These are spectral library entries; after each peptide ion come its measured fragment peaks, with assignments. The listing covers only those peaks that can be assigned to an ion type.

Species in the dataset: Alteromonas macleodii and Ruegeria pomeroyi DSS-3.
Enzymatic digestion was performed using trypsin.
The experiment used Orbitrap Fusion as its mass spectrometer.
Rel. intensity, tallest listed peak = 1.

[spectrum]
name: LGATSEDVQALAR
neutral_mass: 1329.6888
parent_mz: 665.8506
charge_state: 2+
| Product m/z | Intensity | ion |
| :--- | :--- | :--- |
| 155.0815 | 0.050 | internal AT-H2O |
| 158.0923 | 0.051 | y1-NH3 |
| 161.0915 | 0.028 | internal TS-CO |
| 171.0764 | 0.079 | internal TS-H2O |
| 171.1125 | 0.708 | b2 |
| 173.0920 | 0.125 | internal AT |
| 175.1188 | 0.296 | y1 |
| 185.1279 | 0.027 | internal AL |
| 189.0864 | 0.102 | internal TS |
| 199.0715 | 0.026 | internal SE-H2O |
| 212.1026 | 0.110 | internal GAT-H2O |
| 217.0817 | 0.047 | internal SE |
| 228.1336 | 0.022 | internal VQ |
| 229.1300 | 0.061 | y2-NH3 |
| 230.1131 | 0.128 | internal GAT |
| 242.1496 | 0.258 | b3 |
| 246.1558 | 0.236 | y2 |
| 315.2029 | 0.044 | a4 |
| 325.1864 | 0.134 | b4-H2O |
| 332.1095 | 0.053 | internal SED |
| 343.1596 | 0.024 | internal DVQ |
| 343.1981 | 0.076 | b4 |
| 359.2396 | 0.119 | y3 |
| 412.2178 | 0.045 | b5-H2O |
| 430.2770 | 0.313 | y4 |
| 433.1551 | 0.049 | internal TSED |
| 536.2785 | 0.049 | y10-H2O++ |
| 541.3136 | 0.058 | y5-NH3 |
| 558.3339 | 0.433 | y5 |
| 571.7938 | 0.069 | y11-H2O++ |
| 656.8486 | 0.050 | p-H2O++ |
| 657.4042 | 0.472 | y6 |
| 772.4296 | 0.586 | y7 |
| 901.4731 | 0.512 | y8 |
| 970.5022 | 0.074 | y9-H2O |
| 988.5028 | 1.000 | y9 |
| 1071.5470 | 0.026 | y10-H2O |
| 1089.5514 | 0.486 | y10 |
| 1160.5883 | 0.124 | y11 |
| 1217.6077 | 0.262 | y12 |
ID confidence: confident, 99%

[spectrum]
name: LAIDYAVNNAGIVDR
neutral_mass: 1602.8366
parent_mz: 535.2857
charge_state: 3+
| Product m/z | Intensity | ion |
| :--- | :--- | :--- |
| 157.1333 | 0.223 | a2 |
| 158.0922 | 0.079 | y1-NH3 |
| 171.1125 | 0.058 | internal AV |
| 175.1187 | 0.430 | y1 |
| 185.1281 | 0.239 | b2 |
| 186.0869 | 0.027 | internal NA |
| 201.1231 | 0.023 | internal ID-CO |
| 207.1124 | 0.032 | internal YA-CO |
| 214.1182 | 0.040 | internal VN |
| 215.1023 | 0.023 | internal VD |
| 229.0929 | 0.108 | internal NN |
| 229.1179 | 0.057 | internal ID |
| 235.1072 | 0.081 | internal YA |
| 242.1496 | 0.021 | internal AGI |
| 251.1020 | 0.115 | internal DY-CO |
| 273.1187 | 0.097 | y2-NH3 |
| 279.0969 | 0.129 | internal DY |
| 290.1452 | 0.094 | y2 |
| 298.2114 | 0.021 | b3 |
| 300.1282 | 0.026 | internal NNA |
| 300.1557 | 0.063 | internal AID |
| 334.1751 | 0.023 | internal YAV |
| 350.1338 | 0.196 | internal DYA |
| 372.1872 | 0.069 | y3-NH3 |
| 389.2134 | 0.459 | y3 |
| 392.1812 | 0.088 | internal IDY |
| 413.2409 | 0.054 | b4 |
| 449.2026 | 0.051 | internal DYAV |
| 463.2180 | 0.142 | internal AIDY |
| 502.2978 | 0.146 | y4 |
| 506.2621 | 0.042 | y10-NH3++ |
| 542.2945 | 0.025 | y5-NH3 |
| 548.3068 | 0.024 | a5 |
| 559.3188 | 1.000 | y5 |
| 576.3022 | 0.046 | b5 |
| 630.3557 | 0.232 | y6 |
| 647.3388 | 0.086 | b6 |
| 727.3721 | 0.048 | y7-NH3 |
| 744.3986 | 0.138 | y7 |
| 841.4146 | 0.117 | y8-NH3 |
| 858.4409 | 0.180 | y8 |
| 940.4825 | 0.042 | y9-NH3 |
| 957.5011 | 0.064 | y9 |
| 1011.5176 | 0.024 | y10-NH3 |
| 1028.5460 | 0.036 | y10 |
ID confidence: confident, 99%

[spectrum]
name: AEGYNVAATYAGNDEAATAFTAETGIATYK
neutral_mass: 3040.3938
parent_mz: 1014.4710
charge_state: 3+
| Product m/z | Intensity | ion |
| :--- | :--- | :--- |
| 173.0919 | 0.265 | a2 |
| 201.0869 | 0.265 | b2 |
| 214.1185 | 0.098 | internal NV |
| 245.0767 | 0.121 | internal DE |
| 258.1076 | 0.191 | b3 |
| 287.0986 | 0.102 | internal GND |
| 310.1761 | 0.410 | y2 |
| 316.1123 | 0.110 | internal DEA |
| 335.1341 | 0.133 | internal GYN |
| 358.1354 | 0.146 | internal AGND |
| 393.1750 | 0.175 | internal TYAG |
| 411.2234 | 0.573 | y3 |
| 434.2040 | 0.115 | internal GYNV |
| 464.2503 | 0.104 | y4-H2O |
| 482.2607 | 0.630 | y4 |
| 535.2106 | 0.114 | b5 |
| 595.3448 | 0.160 | y5 |
| 616.2686 | 0.108 | b6-H2O |
| 617.2549 | 0.218 | b6-NH3 |
| 634.2823 | 0.571 | b6 |
| 652.3661 | 0.490 | y6 |
| 688.2938 | 0.212 | b7-NH3 |
| 705.3223 | 0.281 | b7 |
| 753.4136 | 0.520 | y7 |
| 759.3326 | 0.183 | b8-NH3 |
| 776.3558 | 0.323 | b8 |
| 859.3964 | 0.124 | b9-H2O |
| 877.3997 | 0.224 | b9 |
| 882.4571 | 0.499 | y8 |
| 953.4923 | 0.701 | y9 |
| 1022.4594 | 0.160 | b10-H2O |
| 1023.4504 | 0.113 | b10-NH3 |
| 1040.4757 | 0.150 | b10 |
| 1054.5414 | 0.849 | y10 |
| 1111.5095 | 0.140 | b11 |
| 1183.5986 | 0.132 | y11-H2O |
| 1201.6085 | 1.000 | y11 |
| 1272.6455 | 0.462 | y12 |
| 1373.6945 | 0.336 | y13 |
| 1444.7217 | 0.146 | y14 |
ID confidence: confident, 99%

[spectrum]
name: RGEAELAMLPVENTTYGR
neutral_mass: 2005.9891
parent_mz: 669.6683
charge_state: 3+
| Product m/z | Intensity | ion |
| :--- | :--- | :--- |
| 169.1332 | 0.246 | internal PV-CO |
| 175.1186 | 0.180 | y1 |
| 197.1283 | 0.156 | internal PV |
| 201.1225 | 0.068 | internal VE-CO |
| 229.1178 | 0.061 | internal VE |
| 232.1400 | 0.035 | y2 |
| 326.1712 | 0.066 | internal PVE |
| 328.6713 | 0.042 | b6++ |
| 364.1911 | 0.074 | b7++ |
| 395.2055 | 0.051 | y3 |
| 496.2500 | 0.068 | y4 |
| 509.7502 | 0.033 | y9-H2O++ |
| 518.7558 | 0.224 | y9++ |
| 543.2523 | 0.144 | b5 |
| 597.3008 | 0.072 | y5 |
| 656.3358 | 0.163 | b6 |
| 699.3801 | 0.070 | a7 |
| 711.3412 | 0.212 | y6 |
| 727.3715 | 0.555 | b7 |
| 822.3740 | 0.050 | y7-H2O |
| 823.3542 | 0.051 | y7-NH3 |
| 830.4167 | 0.266 | a8 |
| 840.3840 | 0.340 | y7 |
| 858.4119 | 0.774 | b8 |
| 939.4537 | 0.151 | y8 |
| 943.5015 | 0.286 | a9 |
| 971.4965 | 0.301 | b9 |
| 1019.4855 | 0.097 | y9-NH3 |
| 1036.5043 | 1.000 | y9 |
| 1149.5912 | 0.045 | y10 |
ID confidence: confident, 99%

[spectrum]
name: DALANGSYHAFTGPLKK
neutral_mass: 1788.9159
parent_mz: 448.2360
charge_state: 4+
| Product m/z | Intensity | ion |
| :--- | :--- | :--- |
| 155.0811 | 0.052 | internal GP |
| 157.1333 | 0.343 | internal AL-CO |
| 158.0924 | 0.044 | internal AN-CO |
| 159.0762 | 1.000 | a2 |
| 169.0605 | 0.140 | b2-H2O |
| 185.1282 | 0.179 | internal AL |
| 186.0869 | 0.095 | internal AN |
| 187.0711 | 0.542 | b2 |
| 209.1029 | 0.066 | internal HA |
| 242.1846 | 0.047 | internal LK |
| 243.1741 | 0.056 | y4++ |
| 257.1968 | 0.056 | y2-H2O |
| 268.1649 | 0.050 | internal GPL |
| 271.6859 | 0.045 | y5++ |
| 275.2072 | 0.185 | y2 |
| 300.1545 | 0.135 | b3 |
| 301.1286 | 0.082 | internal YH |
| 339.2383 | 0.059 | internal PLK |
| 388.2913 | 0.048 | y3 |
| 445.1831 | 0.047 | internal GSYH |
| 485.3442 | 0.126 | y4 |
| 499.7918 | 0.167 | y9++ |
| 542.3655 | 0.191 | y5 |
| 581.3223 | 0.095 | y10++ |
| 597.3111 | 0.082 | p+++ |
| 624.8382 | 0.046 | y11++ |
| 643.4124 | 0.177 | y6 |
| 653.3489 | 0.262 | y12++ |
| 701.8588 | 0.187 | y13-NH3++ |
| 710.3697 | 0.226 | y13++ |
| 737.3824 | 0.049 | y14-NH3++ |
| 745.8903 | 0.136 | y14++ |
| 790.4804 | 0.194 | y7 |
| 861.5176 | 0.280 | y8 |
| 998.5768 | 0.107 | y9 |
ID confidence: confident, 99%

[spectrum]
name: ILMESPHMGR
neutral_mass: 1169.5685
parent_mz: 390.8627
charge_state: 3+
| Product m/z | Intensity | ion |
| :--- | :--- | :--- |
| 158.0919 | 0.142 | y1-NH3 |
| 175.1186 | 1.000 | y1 |
| 199.1800 | 0.762 | a2 |
| 232.1398 | 0.146 | y2 |
| 250.6228 | 0.535 | y4++ |
| 299.1456 | 0.399 | y5++ |
| 333.6584 | 0.232 | y6-H2O++ |
| 342.6654 | 0.196 | y6++ |
| 363.1804 | 0.352 | y3 |
| 398.1808 | 0.213 | y7-H2O++ |
| 472.7057 | 0.171 | y8++ |
| 500.2362 | 0.304 | y4 |
| 597.2913 | 0.818 | y5 |
| 684.3207 | 0.617 | y6 |
| 813.3645 | 0.752 | y7 |
ID confidence: confident, 99%